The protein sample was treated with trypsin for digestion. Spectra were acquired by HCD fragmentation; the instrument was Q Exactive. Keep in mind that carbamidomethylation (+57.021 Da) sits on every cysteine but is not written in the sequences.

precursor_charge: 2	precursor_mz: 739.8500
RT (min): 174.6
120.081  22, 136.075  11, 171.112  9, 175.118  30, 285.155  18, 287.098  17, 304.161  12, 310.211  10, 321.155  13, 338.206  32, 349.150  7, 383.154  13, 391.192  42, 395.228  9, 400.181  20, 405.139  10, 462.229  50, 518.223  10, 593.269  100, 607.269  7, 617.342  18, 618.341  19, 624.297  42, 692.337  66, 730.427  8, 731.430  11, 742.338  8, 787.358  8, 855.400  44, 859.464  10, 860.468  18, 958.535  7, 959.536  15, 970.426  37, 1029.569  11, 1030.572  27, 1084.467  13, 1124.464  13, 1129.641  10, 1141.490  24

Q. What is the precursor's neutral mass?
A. Taking the proton mass 1.00728 off the m/z and then multiplying by 2 gives 1477.685 Da.

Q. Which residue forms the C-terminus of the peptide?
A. That is arginine (R).

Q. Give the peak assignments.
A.
- 175.118: y(1)+ +R
- 304.161: y(2)+ +E
- 391.192: y(3)+ +S
- 462.229: y(4)+ +A
- 593.269: y(5)+ +M
- 692.337: y(6)+ +V
- 855.400: y(7)+ +Y
- 970.426: y(8)+ +D
- 1084.467: y(9)+ +N
- 1141.490: y(10)+ +G
- 338.206: b(3)+ +(-17.03)-QLL
- 395.228: b(4)+ +G
- 624.297: b(6)+ +ND
- 787.358: b(7)+ +Y
- 1124.464: y(10)-NH3+
- 607.269: b(6)-NH3+
- 310.211: a(3)+
- 171.112: internal-LG
- 285.155: internal-LGN
- 287.098: internal-GND
- 400.181: internal-LGND
- 136.075: Y immonium

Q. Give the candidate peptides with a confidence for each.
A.
* (-17.03)-QLLGNDYVMASER: 99%
Another precursor seems to contribute: GSGFVAVEIPFTPR, charge 2, m/z 738.90; its peaks: b(4)+ 349.150, y(5)+ 617.342, y(6)+ 730.427, y(7)+ 859.464, y(8)+ 958.535, y(9)+ 1029.569